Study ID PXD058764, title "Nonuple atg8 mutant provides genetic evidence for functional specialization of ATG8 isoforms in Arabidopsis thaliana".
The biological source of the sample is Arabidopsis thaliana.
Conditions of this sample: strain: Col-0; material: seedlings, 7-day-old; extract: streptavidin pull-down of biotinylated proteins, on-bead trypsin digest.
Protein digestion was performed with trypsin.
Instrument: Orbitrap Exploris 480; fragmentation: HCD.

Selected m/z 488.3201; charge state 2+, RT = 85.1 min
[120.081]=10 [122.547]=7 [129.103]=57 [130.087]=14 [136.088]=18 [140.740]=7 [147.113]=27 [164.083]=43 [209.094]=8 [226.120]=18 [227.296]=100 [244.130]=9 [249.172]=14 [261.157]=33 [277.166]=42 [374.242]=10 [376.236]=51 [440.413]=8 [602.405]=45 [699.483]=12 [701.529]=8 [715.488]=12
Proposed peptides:
- (+26)-HLVLLLNK, 0.90
Mass error: -2.1 ppm
Intensity explained: 70%
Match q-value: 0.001
Order not fixed by the main ion series: none
Fragment assignments: y1-18 (129.103), y1-17 (130.087), a1 (136.088), y1 (147.113), b1 (164.083), y2-17 (244.130), a2 (249.172), y2 (261.157), b2 (277.166), y3 (374.242), b3 (376.236), b5 (602.405), y6 (699.483), b6 (715.488)